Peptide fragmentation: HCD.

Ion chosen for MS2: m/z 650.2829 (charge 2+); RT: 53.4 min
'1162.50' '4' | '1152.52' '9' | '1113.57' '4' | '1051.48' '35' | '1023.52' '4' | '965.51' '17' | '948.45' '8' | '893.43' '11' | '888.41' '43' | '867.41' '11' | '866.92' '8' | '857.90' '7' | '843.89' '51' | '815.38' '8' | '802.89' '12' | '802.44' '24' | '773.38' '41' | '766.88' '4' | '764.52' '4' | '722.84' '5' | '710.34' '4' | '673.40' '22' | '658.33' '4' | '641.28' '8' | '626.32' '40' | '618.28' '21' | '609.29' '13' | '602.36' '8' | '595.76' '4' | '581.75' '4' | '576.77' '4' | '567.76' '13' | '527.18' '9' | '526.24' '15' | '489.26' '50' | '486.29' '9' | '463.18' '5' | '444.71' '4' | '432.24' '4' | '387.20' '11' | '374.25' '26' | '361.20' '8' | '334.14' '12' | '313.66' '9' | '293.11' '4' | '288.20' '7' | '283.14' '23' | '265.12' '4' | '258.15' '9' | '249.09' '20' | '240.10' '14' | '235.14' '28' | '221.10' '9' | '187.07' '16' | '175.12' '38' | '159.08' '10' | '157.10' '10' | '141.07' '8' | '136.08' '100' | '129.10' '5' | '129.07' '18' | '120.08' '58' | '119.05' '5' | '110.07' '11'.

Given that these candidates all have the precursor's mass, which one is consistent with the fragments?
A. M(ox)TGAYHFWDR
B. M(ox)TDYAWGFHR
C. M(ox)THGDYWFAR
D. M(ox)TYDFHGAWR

It is D, M(ox)TYDFHGAWR.

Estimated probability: 99%
Ion assignments:
- 175.12: y1
- 361.20: y2
- 432.24: y3
- 489.26: y4
- 626.32: y5
- 313.66: y5²⁺
- 773.38: y6
- 387.20: y6²⁺
- 888.41: y7
- 444.71: y7²⁺
- 1051.48: y8
- 526.24: y8²⁺
- 1152.52: y9
- 576.77: y9²⁺
- 249.09: b2
- 527.18: b4
- 609.29: y5-NH3
- 567.76: y9-H2O²⁺
- 463.18: b4-CH4SO
- 221.10: a2
- 618.28: precursor-CH4SO²⁺
- 641.28: precursor-H2O²⁺
- 129.07: internal GA
- 265.12: internal TY
- 110.07: imm H
- 120.08: imm F
- 136.08: imm Y